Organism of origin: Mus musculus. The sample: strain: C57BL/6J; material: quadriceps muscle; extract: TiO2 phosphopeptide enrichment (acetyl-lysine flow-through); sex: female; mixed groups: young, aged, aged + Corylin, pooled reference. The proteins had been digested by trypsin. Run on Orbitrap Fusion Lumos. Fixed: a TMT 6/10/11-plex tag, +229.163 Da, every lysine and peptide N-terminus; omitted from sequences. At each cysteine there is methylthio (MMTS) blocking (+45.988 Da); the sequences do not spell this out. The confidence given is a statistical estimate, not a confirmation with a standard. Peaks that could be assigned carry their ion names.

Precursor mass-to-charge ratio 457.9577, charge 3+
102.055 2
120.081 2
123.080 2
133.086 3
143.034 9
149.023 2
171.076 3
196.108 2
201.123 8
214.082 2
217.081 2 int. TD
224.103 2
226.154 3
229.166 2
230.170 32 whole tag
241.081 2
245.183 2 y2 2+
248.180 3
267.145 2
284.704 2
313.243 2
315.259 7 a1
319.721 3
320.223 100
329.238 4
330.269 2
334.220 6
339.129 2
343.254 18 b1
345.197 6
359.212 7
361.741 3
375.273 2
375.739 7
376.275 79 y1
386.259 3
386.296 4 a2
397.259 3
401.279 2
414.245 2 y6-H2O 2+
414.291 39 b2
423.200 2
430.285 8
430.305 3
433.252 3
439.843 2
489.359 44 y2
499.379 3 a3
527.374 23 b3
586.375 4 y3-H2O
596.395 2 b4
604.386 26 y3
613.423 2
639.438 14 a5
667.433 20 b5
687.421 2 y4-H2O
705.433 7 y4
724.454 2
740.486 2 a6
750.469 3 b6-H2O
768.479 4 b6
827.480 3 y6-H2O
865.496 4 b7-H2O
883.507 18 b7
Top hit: IALS(-h2o)ATDLK, highly likely
PTMs: dehydration on S4
Calculated mass: 1370.8539 Da
Precursor mass error: -1.9 ppm
Share of listed intensity explained: 62%
Bonds covered: 8 of 8
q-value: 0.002
Organism: Mus musculus
Neutral mass: 1370.851 Da